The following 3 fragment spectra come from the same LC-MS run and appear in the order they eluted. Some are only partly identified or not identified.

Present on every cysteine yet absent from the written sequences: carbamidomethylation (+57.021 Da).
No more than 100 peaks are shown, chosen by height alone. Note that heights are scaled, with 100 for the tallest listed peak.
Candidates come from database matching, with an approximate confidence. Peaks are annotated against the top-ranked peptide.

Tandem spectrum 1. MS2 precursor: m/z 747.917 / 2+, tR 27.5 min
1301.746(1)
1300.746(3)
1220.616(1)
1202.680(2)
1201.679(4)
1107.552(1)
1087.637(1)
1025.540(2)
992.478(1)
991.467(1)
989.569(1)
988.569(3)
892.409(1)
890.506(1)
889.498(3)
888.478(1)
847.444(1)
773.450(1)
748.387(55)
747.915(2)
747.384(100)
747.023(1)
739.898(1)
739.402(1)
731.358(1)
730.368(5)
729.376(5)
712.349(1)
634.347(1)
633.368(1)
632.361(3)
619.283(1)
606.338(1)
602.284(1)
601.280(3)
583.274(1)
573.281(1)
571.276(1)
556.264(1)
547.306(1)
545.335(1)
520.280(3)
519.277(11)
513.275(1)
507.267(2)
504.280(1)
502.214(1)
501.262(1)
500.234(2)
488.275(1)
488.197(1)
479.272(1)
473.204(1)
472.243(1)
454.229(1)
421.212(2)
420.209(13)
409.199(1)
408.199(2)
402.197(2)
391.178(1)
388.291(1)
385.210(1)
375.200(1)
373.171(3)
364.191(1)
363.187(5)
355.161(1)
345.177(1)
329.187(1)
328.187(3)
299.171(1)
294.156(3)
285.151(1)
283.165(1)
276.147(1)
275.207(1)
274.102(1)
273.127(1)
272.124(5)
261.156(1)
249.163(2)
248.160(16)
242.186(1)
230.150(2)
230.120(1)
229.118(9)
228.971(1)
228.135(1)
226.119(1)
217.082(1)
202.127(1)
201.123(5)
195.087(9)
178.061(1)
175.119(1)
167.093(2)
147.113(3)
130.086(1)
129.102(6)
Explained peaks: [(129.102, "y1-H2O"), (130.086, "y1-NH3"), (147.113, "y1"), (167.093, "a2"), (195.087, "b2"), (275.207, "y2"), (276.147, "b3-H2O"), (294.156, "b3"), (373.171, "int GSVE"), (388.291, "y3"), (408.199, "b4"), (409.199, "b4 isotope"), (479.272, "a5"), (507.267, "b5"), (606.338, "b6"), (739.402, "prec-NH3^2"), (739.898, "prec-NH3^2 isotope"), (747.915, "prec^2"), (889.498, "y8"), (890.506, "y8 isotope"), (988.569, "y9"), (989.569, "y9 isotope"), (1087.637, "y10"), (1201.679, "y11"), (1202.680, "y11 isotope"), (1220.616, "b12"), (1300.746, "y12"), (1301.746, "y12 isotope")]
Putative peptide: GHVNVVGSVEELKK
Certainty: 0.99
PTMs: none
Share of listed intensity explained: 17%

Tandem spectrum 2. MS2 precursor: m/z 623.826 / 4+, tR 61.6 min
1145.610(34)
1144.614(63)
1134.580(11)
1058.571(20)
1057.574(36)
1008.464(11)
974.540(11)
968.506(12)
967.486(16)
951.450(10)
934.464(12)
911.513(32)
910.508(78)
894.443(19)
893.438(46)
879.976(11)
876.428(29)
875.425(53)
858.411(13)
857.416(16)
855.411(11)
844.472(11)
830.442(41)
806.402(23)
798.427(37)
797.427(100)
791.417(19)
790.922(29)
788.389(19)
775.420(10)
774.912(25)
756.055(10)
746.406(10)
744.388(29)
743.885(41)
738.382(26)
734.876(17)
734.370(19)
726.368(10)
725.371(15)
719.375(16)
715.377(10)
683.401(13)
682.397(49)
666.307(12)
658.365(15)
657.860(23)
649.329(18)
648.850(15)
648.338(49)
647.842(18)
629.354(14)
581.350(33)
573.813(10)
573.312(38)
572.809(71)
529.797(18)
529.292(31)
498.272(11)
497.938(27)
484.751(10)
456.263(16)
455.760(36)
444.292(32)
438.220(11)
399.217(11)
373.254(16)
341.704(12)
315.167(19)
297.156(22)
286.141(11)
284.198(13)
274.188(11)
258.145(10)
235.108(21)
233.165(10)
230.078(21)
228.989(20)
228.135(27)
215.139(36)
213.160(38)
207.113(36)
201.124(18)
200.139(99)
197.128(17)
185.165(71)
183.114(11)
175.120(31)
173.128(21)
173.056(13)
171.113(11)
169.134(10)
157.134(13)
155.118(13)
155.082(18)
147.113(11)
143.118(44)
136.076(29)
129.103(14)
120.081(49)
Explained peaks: [(120.081, "immonium F"), (136.076, "immonium Y"), (143.118, "int LG-CO"), (171.113, "int LG"), (173.056, "int GD"), (173.128, "int SL-CO"), (175.120, "y1"), (183.114, "int SL-H2O"), (200.139, "a2"), (201.124, "int SL"), (207.113, "int SF-CO"), (228.135, "b2"), (230.078, "int GDG"), (235.108, "int SF"), (258.145, "int K(me)D"), (274.188, "y2"), (286.141, "int LGD"), (341.704, "y6^2"), (373.254, "y3"), (399.217, "y7^2"), (438.220, "b8-H2O^2"), (444.292, "y4"), (455.760, "y8^2"), (456.263, "y8^2 isotope"), (529.292, "y9^2"), (529.797, "y9^2 isotope"), (572.809, "y10^2"), (573.312, "y10^2 isotope"), (573.813, "y10^2 2nd isotope"), (581.350, "y5"), (629.354, "y11^2"), (648.338, "b5"), (657.860, "y12^2"), (658.365, "y12^2 isotope"), (682.397, "y6"), (683.401, "y6 isotope"), (715.377, "y13^2"), (719.375, "b6"), (743.885, "y14^2"), (744.388, "y14^2 isotope"), (788.389, "b7-H2O"), (797.427, "y7"), (798.427, "y7 isotope"), (806.402, "b7"), (875.425, "b8-H2O"), (876.428, "b8-H2O isotope"), (893.438, "b8"), (894.443, "b8 isotope"), (910.508, "y8"), (911.513, "y8 isotope"), (1057.574, "y9"), (1058.571, "y9 isotope"), (1144.614, "y10"), (1145.610, "y10 isotope")]
Putative peptide: NIYK(me)DASSLGDGLSFLDTHAVVR
Certainty: 0.55
Alternatives: NIYKD(me)ASSLGDGLSFLDTHAVVR - 0.35

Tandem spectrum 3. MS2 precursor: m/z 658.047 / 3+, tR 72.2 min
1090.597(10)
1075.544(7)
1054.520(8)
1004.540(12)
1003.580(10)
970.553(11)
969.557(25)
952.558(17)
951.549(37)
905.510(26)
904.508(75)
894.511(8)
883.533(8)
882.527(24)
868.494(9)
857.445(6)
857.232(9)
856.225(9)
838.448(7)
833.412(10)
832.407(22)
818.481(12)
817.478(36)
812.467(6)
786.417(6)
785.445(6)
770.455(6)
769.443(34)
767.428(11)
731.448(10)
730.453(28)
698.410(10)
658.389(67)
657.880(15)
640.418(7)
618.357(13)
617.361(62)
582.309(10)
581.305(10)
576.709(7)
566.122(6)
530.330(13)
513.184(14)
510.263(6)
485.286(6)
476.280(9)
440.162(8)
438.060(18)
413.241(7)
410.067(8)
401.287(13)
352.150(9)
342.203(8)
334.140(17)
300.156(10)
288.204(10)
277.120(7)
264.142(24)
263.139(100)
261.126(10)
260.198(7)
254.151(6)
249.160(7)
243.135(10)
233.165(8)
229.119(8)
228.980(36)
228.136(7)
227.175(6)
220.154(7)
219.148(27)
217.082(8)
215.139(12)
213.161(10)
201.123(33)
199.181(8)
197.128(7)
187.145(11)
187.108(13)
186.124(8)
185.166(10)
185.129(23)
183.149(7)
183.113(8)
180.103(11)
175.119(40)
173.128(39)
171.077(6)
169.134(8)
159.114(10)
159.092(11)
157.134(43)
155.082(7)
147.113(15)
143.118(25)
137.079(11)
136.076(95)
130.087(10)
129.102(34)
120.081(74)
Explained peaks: [(157.134, "a2"), (175.119, "y1"), (185.129, "b2"), (288.204, "y2"), (401.287, "y3"), (476.280, "b9-H2O^2"), (485.286, "b9^2"), (530.330, "y4"), (617.361, "y5"), (730.453, "y6"), (769.443, "b7"), (817.478, "y7"), (818.481, "y7 isotope"), (882.527, "b8"), (883.533, "b8 isotope"), (894.511, "y16^2"), (904.508, "y8"), (905.510, "y8 isotope"), (951.549, "b9-H2O"), (952.558, "b9-H2O isotope"), (969.557, "b9"), (970.553, "b9 isotope"), (1003.580, "y9"), (1090.597, "y10")]
Putative peptide: ALAEK(me)LELSVSSLSEIIR
Certainty: 0.55
Alternatives: ALAE(me)KLELSVSSLSEIIR - 0.15; ALAEKLE(me)LSVSSLSEIIR - 0.15

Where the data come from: The protease used was trypsin. Spectra were acquired by HCD fragmentation; the instrument was Orbitrap Exploris 480.